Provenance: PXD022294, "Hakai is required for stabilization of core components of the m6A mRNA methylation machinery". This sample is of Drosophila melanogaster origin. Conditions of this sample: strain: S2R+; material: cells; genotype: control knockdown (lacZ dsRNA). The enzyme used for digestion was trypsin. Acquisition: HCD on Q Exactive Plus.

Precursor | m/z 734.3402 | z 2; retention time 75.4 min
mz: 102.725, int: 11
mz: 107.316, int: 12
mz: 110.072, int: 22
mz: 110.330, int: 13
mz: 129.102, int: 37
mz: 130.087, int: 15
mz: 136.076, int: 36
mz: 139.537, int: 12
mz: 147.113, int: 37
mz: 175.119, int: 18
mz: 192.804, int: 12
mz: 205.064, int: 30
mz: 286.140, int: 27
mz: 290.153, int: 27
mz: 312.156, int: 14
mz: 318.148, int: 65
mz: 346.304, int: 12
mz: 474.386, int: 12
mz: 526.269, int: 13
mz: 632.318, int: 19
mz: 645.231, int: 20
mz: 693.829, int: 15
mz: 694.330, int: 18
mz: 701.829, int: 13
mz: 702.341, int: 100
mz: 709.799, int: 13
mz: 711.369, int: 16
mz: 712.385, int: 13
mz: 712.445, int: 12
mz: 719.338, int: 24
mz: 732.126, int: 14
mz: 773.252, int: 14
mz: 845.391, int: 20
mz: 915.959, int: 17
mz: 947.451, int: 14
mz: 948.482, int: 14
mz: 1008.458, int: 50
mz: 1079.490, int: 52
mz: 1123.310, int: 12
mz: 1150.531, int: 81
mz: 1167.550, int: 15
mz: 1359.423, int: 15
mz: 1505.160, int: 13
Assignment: M(ox)GIAAYNAEC(nem)RK
Reliability: 99%
Mods: oxidation on M1 and N-ethylmaleimide on C10 | Calculated mass: 1466.6646 Da | Matched intensity: 56% | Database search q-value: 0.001 | Protein match: Isoleucine--tRNA ligase, cytoplasmic (IleRS, Q8MSW0) | Taxon: Drosophila melanogaster | Precursor neutral mass: 1466.666 Da | Order not shown by the fragments: M1-G2, N7-R11
Ions assigned: {"y1-H2O": 129.102, "y1-NH3": 130.087, "immonium Y": 136.076, "y1": 147.113, "b2": 205.064, "a3": 290.153, "b3": 318.148, "y10^2": 632.318, "parent-CH4SO^2": 702.341, "y6": 845.391, "y7": 1008.458, "y8": 1079.490, "y9": 1150.531}